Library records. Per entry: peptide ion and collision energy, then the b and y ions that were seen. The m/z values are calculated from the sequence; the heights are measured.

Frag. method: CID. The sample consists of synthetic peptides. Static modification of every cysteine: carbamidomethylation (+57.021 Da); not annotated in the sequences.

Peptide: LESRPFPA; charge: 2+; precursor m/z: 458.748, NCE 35
187.108 34 y2
243.134 23 b2
243.637 3 b4^2+
292.164 10 b5^2+
330.166 1 b3
334.176 5 y3
365.698 3 b6^2+
402.206 1 y7^2+
414.224 100 b7^2+
431.229 10 y4
486.267 9 b4
583.320 4 b5
587.330 3 y5
674.362 66 y6
730.388 48 b6
803.405 6 y7
827.441 11 b7

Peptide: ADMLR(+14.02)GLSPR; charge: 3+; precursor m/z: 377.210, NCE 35
187.071 12 b2
272.172 2 y2
301.160 4 b5^2+
318.112 2 b3
350.217 12 y6^2+
359.204 10 y3
386.213 4 b7^2+
406.759 21 y7^2+
429.729 1 b8^2+
472.288 100 y4
529.309 13 y5

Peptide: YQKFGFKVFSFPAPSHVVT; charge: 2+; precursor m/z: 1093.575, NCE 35
420.224 5 b3
455.261 4 y4
521.272 13 y10^2+
542.293 1 y5
567.293 24 b4
573.311 1 b9^2+
624.314 4 b5
639.346 49 y6
690.361 7 b11^2+
708.388 7 y13^2+
710.383 9 y7
738.887 1 b12^2+
771.382 21 b6
774.406 3 b13^2+
781.922 3 y14^2+
807.436 100 y8
810.433 7 y15^2+
822.932 3 b14^2+
866.448 4 b15^2+
883.967 3 y16^2+
899.477 24 b7
948.014 9 y17^2+
954.504 37 y9
998.546 41 b8
1012.044 13 y18^2+
1041.536 43 y10
1145.614 27 b9
1188.605 44 y11
1232.646 25 b10
1287.673 24 y12
1379.715 69 b11
1415.768 16 y13
1476.767 4 b12
1547.805 40 b13
1562.837 3 y14
1619.858 13 y15
1731.889 3 b15
1766.927 7 y16

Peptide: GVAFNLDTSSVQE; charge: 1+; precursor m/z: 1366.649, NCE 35
489.246 26 b5
602.330 37 b6
650.299 42 y6
717.357 58 b7
818.404 42 b8
878.410 11 y8
905.436 79 b9
992.453 68 y9
1091.537 100 b11
1139.521 11 y10
1219.595 11 b12

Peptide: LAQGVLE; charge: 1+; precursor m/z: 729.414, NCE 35
261.145 4 y2
313.187 13 b3
370.208 9 b4
417.234 4 y4
469.277 100 b5
545.293 46 y5
582.361 92 b6
616.330 3 y6